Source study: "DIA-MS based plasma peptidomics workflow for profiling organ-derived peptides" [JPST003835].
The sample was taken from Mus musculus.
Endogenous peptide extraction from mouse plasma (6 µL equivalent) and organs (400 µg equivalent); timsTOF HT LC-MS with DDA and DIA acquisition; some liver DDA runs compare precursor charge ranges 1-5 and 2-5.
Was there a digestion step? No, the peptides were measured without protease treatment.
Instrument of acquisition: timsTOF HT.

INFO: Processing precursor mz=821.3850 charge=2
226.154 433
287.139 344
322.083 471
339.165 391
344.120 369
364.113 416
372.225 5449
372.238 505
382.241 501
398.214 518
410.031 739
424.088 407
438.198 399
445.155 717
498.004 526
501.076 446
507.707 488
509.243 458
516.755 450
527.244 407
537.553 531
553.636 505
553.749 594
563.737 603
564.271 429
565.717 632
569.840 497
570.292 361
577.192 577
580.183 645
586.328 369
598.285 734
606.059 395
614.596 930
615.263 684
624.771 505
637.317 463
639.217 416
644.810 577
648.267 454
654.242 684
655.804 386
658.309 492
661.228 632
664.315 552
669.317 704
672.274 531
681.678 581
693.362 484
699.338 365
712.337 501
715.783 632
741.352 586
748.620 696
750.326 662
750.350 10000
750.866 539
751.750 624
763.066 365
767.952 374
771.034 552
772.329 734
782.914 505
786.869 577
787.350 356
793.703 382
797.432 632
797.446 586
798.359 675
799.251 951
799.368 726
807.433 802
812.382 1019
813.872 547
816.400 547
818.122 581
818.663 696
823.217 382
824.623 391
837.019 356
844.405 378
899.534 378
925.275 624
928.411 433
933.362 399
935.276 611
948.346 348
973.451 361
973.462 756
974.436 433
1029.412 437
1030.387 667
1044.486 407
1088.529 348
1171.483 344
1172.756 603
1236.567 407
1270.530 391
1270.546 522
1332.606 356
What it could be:
1. AAPASEAAEEEDVPKQ: 0.99
Modifications: none
Mass error: +1.5 ppm
Intensity explained: 34%
Bonds covered: 8 of 15
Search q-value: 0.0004
Ions assigned: {"y3": 372.225, "y5": 586.328, "y7": 844.405, "y8": 973.451, "y9": 1044.486, "y14^2": 750.350, "b6": 527.244, "b7": 598.285, "b8": 669.317, "b9": 798.359, "b12": 1171.483, "b13": 1270.546, "y14-H2O^2": 741.352, "b6-H2O": 509.243, "a7": 570.292, "precursor-H2O^2": 812.382}